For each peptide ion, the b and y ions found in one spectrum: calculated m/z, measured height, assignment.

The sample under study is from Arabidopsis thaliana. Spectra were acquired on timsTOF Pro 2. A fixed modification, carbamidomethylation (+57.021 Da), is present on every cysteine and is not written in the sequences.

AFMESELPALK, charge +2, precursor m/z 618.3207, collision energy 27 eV
757.445,999 <y7>
1017.529,963 <y9>
670.413,908 <y6>
886.488,890 <y8>
428.287,818 <y4>
479.196,736 <b4>
260.197,164 <y2>

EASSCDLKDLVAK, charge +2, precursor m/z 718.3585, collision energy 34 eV
317.218,999 <y3>
1061.566,391 <y9>
786.508,386 <y7>
1218.567,362 <b11>
545.329,298 <y5>
901.535,263 <y8>
763.293,251 <b7>
1235.630,245 <y11>
1006.415,129 <b9>

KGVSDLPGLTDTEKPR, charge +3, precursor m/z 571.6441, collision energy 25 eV
423.719,999 <y7^2+>
630.357,719 <y5>
557.299,670 <y10^2+>
714.870,577 <y13^2+>
754.409,568 <b8>
745.384,444 <y6>
600.335,409 <b6>
867.493,391 <b9>
1016.537,369 <y9>
846.432,324 <y7>
487.251,235 <b5>

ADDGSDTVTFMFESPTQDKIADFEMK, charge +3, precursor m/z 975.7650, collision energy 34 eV
893.422,999 <y15^2+>
278.153,950 <y2>
958.942,878 <y16^2+>
561.179,746 <b6>
1284.088,653 <y22^2+>
548.771,631 <y9^2+>
862.342,626 <b9>
755.366,620 <y13^2+>
359.120,615 <b4>
662.226,543 <b7>
819.888,521 <y14^2+>
1240.572,521 <y21^2+>
1083.000,511 <y18^2+>
1032.476,500 <y17^2+>
302.098,461 <b3>
1183.058,417 <y20^2+>
761.295,373 <b8>
1132.534,368 <y19^2+>

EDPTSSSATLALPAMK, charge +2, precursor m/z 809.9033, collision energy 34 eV
1002.565,999 <y10>
446.243,868 <y4>
844.496,704 <y8>
630.364,590 <y6>
530.209,573 <b5>
1089.597,188 <y11>

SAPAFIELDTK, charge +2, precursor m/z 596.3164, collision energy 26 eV
587.319,999 <b6>
1033.556,844 <y9>
865.467,775 <y7>
605.314,728 <y5>
363.187,651 <y3>
936.504,480 <y8>
718.398,434 <y6>

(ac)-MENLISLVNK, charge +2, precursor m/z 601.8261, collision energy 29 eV
417.144,999 <b3>
261.156,966 <y2>
530.228,758 <b4>
673.424,731 <y6>
560.340,699 <y5>
900.551,555 <y8>
730.344,509 <b6>
473.308,470 <y4>
786.508,418 <y7>

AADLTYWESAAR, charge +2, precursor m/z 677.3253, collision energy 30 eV
371.193,999 <b4>
882.410,962 <y7>
533.268,729 <y5>
472.240,701 <b5>
258.108,651 <b3>
404.225,445 <y4>
719.347,435 <y6>
983.458,408 <y8>
1096.542,385 <y9>
1037.457,316 <b9>
950.425,252 <b8>

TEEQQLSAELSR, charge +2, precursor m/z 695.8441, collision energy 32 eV
575.315,999 <y5>
360.140,803 <b3>
662.347,738 <y6>
1031.548,673 <y9>
729.341,640 <b6>
903.489,614 <y8>
616.257,555 <b5>
775.431,496 <y7>
488.199,372 <b4>
1016.453,340 <b9>
1160.591,294 <y10>
504.278,268 <y4>

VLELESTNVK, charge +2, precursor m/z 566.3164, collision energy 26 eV
1032.557,999 <y9>
342.202,982 <b3>
790.430,982 <y7>
548.304,794 <y5>
677.346,726 <y6>
919.473,675 <y8>
360.224,316 <y3>

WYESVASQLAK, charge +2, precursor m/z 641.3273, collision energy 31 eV
932.505,999 <y9>
546.325,754 <y5>
350.150,567 <b2>
1095.568,514 <y10>
716.430,485 <y7>
803.462,409 <y8>
617.362,368 <y6>
665.293,286 <b5>
736.330,175 <b6>

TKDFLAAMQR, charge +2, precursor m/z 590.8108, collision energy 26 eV
345.177,999 <b3>
747.404,829 <b7>
951.472,758 <y8>
576.292,687 <y5>
1079.567,680 <y9>
605.329,602 <b5>
689.376,446 <y6>
836.445,383 <y7>

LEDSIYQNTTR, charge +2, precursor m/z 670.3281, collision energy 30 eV
445.193,999 <b4>
782.379,960 <y6>
243.134,893 <b2>
358.161,739 <b3>
619.316,586 <y5>
558.277,500 <b5>
1097.522,471 <y9>
982.495,279 <y8>
1226.565,106 <y10>
895.463,86 <y7>

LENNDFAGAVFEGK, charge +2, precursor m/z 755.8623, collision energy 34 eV
586.247,999 <b5>
480.245,884 <y4>
1040.505,858 <y10>
579.314,840 <y5>
925.478,760 <y9>
650.351,645 <y6>
778.409,513 <y8>
707.372,486 <y7>
1154.548,274 <y11>
1397.633,80 <y13>